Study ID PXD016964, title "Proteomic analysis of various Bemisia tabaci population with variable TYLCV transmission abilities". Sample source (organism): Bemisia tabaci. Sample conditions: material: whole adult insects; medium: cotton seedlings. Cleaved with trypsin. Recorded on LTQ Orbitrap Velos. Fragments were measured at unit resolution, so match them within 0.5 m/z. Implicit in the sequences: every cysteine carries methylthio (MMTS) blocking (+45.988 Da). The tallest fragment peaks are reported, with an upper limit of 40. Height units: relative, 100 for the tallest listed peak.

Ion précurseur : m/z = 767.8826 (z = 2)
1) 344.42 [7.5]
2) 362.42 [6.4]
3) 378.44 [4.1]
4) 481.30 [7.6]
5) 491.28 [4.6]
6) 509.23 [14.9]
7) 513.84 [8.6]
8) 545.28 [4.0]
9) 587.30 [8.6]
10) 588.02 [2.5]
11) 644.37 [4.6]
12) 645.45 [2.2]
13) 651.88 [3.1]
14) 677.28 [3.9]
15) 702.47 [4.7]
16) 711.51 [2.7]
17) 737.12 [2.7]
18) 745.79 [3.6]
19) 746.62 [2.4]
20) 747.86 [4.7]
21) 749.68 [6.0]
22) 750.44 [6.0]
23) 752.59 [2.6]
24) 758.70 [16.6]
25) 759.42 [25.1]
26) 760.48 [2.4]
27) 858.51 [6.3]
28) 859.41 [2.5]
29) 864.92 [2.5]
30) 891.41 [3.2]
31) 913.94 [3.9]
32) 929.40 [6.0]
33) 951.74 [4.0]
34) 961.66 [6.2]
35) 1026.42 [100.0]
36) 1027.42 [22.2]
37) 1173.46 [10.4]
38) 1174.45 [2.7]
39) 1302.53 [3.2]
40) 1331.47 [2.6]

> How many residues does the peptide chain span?
Number of residues: 14.

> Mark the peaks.
545.28 -> y5, 644.37 -> y6, 759.42 -> y7, 858.51 -> y8, 929.40 -> y9, 1026.42 -> y10, 513.84 -> y10++, 1173.46 -> y11, 587.30 -> y11++, 1302.53 -> y12, 651.88 -> y12++, 702.47 -> y13++, 509.23 -> b4, 677.28 -> b6, 891.41 -> b8, 1331.47 -> b12, 491.28 -> b4-H2O, 481.30 -> a4, 758.70 -> p-H2O++, 645.45 -> y6 13C, 760.48 -> y7 13C, 859.41 -> y8 13C, 1027.42 -> y10 13C, 1174.45 -> y11 13C

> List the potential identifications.
MTEFPAVDVNNLGK
Conf.: 0.99

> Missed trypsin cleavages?
Count: 0.